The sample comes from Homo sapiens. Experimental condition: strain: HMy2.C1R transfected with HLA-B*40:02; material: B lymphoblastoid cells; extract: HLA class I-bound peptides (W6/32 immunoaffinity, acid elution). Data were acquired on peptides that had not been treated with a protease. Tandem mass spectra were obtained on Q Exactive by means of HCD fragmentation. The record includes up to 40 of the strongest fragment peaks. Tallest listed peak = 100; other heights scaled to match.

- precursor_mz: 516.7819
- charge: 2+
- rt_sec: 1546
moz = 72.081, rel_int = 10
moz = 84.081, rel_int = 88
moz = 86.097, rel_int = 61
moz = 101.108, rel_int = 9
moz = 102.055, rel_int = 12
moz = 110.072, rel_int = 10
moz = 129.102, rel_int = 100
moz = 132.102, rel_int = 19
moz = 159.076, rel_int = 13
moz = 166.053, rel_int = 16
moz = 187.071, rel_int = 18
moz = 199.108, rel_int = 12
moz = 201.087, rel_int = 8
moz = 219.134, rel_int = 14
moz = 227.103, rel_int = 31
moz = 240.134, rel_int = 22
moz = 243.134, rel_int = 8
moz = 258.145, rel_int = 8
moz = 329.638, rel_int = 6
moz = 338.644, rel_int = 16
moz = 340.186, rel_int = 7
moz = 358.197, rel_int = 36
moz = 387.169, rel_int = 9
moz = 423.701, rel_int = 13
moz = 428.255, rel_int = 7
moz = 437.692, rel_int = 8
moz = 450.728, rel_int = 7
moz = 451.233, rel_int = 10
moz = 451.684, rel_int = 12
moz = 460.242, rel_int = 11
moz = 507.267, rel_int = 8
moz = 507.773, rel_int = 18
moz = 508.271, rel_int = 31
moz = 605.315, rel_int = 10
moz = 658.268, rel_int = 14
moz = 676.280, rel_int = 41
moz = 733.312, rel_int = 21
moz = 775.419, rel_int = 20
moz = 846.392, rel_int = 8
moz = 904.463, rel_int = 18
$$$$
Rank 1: KEAVKEESI
Est. probability: 0.99
Alternatives: none
Modifications: none
Theoretical neutral mass: 1031.5499 Da
Share of listed intensity explained: 45%
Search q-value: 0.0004
Observed mass: 1031.549 Da
Residues the ladder does not order: A3-V4, K5-E7
Peak labels:
  72.08 imm(V)
  84.08 imm(K-NH3)
  86.10 imm(L/I)
  101.11 a1
  102.06 imm(E)
  132.10 y1
  219.13 y2
  240.13 b2-H2O
  258.15 b2
  428.26 b4
  451.23 b8^2+
  507.77 prec-H2O^2+
  508.27 prec-NH3^2+
  605.32 y5
  775.42 y7
  904.46 y8